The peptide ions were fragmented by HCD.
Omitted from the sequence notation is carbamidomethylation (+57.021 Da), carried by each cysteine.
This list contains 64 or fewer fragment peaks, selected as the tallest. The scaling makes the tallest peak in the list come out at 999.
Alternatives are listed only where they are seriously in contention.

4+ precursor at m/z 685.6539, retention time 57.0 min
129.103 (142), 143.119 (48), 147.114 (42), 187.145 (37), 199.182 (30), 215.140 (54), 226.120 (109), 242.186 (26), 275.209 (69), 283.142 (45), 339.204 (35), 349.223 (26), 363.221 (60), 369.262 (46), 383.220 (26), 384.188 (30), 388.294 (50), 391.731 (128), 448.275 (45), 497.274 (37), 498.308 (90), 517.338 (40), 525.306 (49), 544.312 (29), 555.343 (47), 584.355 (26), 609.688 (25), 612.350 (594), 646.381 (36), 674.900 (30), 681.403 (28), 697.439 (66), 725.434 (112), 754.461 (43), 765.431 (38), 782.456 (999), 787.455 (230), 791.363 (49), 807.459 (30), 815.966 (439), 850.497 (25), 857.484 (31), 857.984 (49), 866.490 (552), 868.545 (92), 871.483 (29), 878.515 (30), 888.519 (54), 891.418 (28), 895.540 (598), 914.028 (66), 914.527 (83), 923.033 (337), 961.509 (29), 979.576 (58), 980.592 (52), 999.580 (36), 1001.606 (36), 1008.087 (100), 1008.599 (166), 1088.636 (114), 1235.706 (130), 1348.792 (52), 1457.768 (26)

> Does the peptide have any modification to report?
No modifications to list.

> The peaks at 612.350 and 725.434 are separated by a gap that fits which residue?
The gap amounts to 113.084; the matching residue is leucine or isoleucine (L/I) at residue mass 113.084.

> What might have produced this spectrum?
RIVENLGILTGPQLFSLNKEELKK
Reliability: 99%

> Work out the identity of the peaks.
129.103: y_1-H2O
147.114: y_1
187.145: int(LT-CO)
215.140: int(LT)
226.120: int(PQ)
242.186: int(LK)
275.209: y_2
283.142: int(GPQ)
339.204: int(PQL)
363.221: b_6²⁺
369.262: b_3
383.220: b_7-NH3²⁺
384.188: int(TGPQ)
388.294: y_3
391.731: b_7²⁺
448.275: b_8²⁺
498.308: b_4
517.338: y_4
525.306: y_13³⁺
544.312: y_14³⁺
555.343: b_10²⁺
584.355: a_5
612.350: b_5
646.381: y_5
674.900: y_11²⁺
681.403: precursor-NH3⁴⁺
697.439: a_6
725.434: b_6
754.461: a_7
765.431: b_7-NH3
782.456: b_7
787.455: y_13²⁺
807.459: y_14-NH3²⁺
815.966: y_14²⁺
857.484: y_15-H2O²⁺
857.984: y_15-NH3²⁺
866.490: y_15²⁺
878.515: b_8-NH3
888.519: y_7
895.540: b_8
914.028: y_16-H2O²⁺
914.527: y_16-NH3²⁺
923.033: y_16²⁺
979.576: y_17²⁺
999.580: y_18-NH3²⁺
1001.606: y_8
1008.087: y_18²⁺
1088.636: y_9
1235.706: y_10
1348.792: y_11

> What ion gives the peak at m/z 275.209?
m/z 275.209 is identified as y_2, representing the last 2 residues (KK), charge 1+.

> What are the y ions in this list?
y1, y2, y3, y4, y5, y7, y8, y9, y10, y11, y13, y14, y15, y16, y17 and y18.